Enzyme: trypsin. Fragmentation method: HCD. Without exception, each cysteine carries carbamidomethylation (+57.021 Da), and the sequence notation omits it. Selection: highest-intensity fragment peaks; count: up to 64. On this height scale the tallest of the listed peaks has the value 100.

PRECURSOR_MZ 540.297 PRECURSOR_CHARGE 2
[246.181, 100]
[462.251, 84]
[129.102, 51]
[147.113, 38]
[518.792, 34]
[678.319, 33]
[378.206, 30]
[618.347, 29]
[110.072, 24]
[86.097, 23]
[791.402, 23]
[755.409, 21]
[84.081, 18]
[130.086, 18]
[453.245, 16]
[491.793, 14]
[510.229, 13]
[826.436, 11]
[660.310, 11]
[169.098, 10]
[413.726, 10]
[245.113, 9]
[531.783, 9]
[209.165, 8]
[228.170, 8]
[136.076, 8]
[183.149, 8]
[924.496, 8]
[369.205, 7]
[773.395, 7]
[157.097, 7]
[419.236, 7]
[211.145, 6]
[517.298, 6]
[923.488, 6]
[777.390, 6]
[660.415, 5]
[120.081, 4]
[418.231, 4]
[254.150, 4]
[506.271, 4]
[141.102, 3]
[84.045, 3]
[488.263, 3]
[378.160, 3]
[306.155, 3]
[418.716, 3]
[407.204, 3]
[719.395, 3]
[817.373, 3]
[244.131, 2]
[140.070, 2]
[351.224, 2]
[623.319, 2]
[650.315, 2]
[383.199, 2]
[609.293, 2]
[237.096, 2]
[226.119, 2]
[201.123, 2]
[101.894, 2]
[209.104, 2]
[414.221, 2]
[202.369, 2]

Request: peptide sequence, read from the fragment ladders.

The 2+ precursor ion, m/z 540.297, has neutral mass 1078.579 Da.

We read the y series from the C-terminus, starting from water plus a proton (19.018):
y1 147.113: +128.095 = K
y2 246.181: +99.068 = V
y4 418.231: +172.050 = a mass that would fit D + G
y5 517.298: +99.067 = V
y6 618.347: +101.049 = T
y7 755.409: +137.062 = H
y8 826.436: +71.027 = A
y9 923.488: +97.052 = P
The last y ion falls 156.10 short of MH+, which corresponds to a mass that would fit R, or G + V

The b ions, taken from the N-terminus, build up from a proton (1.007):
b? 157.097: +156.090 = a mass that would fit R, or G + V
b? 254.150: +97.053 = P
b? 462.251: +208.101 = a mass that would fit A + H

So far the sequence reads {156.090}PAHTV{172.050}VK, with masses in place of the unread parts.

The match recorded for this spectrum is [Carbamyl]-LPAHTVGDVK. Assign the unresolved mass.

156.090 = [Carbamyl]-L (calculated 156.090)
172.050 = GD (calculated 172.048)
Its calculated mass is 1078.577 Da, and the precursor gives 1078.579.

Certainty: 99%
Peak labels: 84.081 -> immonium K-NH3, 86.097 -> immonium L/I, 110.072 -> immonium H, 129.102 -> a1, 130.086 -> y1-NH3, 141.102 -> int(PA-CO), 147.113 -> y1, 157.097 -> b1, 169.098 -> int(PA), 201.123 -> int(TV), 209.104 -> int(AH), 228.170 -> y2-H2O, 246.181 -> y2, 254.150 -> b2, 306.155 -> int(PAH), 369.205 -> y7-H2O^2, 378.206 -> y7^2, 407.204 -> int(PAHT), 413.726 -> y8^2, 418.231 -> y4, 453.245 -> y9-H2O^2, 462.251 -> b4, 506.271 -> int(PAHTV), 517.298 -> y5, 531.783 -> parent-NH3^2, 618.347 -> y6, 755.409 -> y7, 826.436 -> y8, 923.488 -> y9